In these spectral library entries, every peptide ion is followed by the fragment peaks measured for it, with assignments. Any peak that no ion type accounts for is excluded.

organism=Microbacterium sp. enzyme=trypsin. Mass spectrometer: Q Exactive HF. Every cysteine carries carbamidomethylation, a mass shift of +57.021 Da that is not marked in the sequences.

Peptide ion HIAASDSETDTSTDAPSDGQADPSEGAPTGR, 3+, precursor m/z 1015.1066
[223.157,11] "a2"
[232.142,6] "y2"
[251.151,11] "b2"
[282.109,4] "PSD-H2O internal"
[300.119,14] "PSD internal"
[430.240,60] "y4"
[485.197,6] "PSDGQ internal"
[556.238,6] "PSDGQA internal"
[558.302,21] "y6"
[595.282,8] "b6"
[774.377,6] "y8"
[811.364,16] "b8"
[871.427,100] "y9"
[986.452,23] "y10"
[1027.435,14] "b10"
[1057.488,21] "y11"
[1128.473,13] "b11"
[1242.559,7] "y13"
[1431.582,14] "b14"
[1502.622,44] "b15"
[1541.695,31] "y16"
P(correct): 0.99

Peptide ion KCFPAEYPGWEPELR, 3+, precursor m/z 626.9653
[136.076,100] "immonium Y"
[155.082,20] "PG internal"
[159.092,54] "immonium W"
[175.119,36] "y1"
[288.203,36] "y2"
[298.139,9] "PAE internal"
[461.202,6] "PAEY internal"
[470.202,8] "PGWE internal"
[514.297,49] "y4"
[643.340,10] "y5"
[733.333,12] "b6"
[829.412,9] "y6"
[886.434,27] "y7"
[983.491,28] "y8"
P(correct): 0.99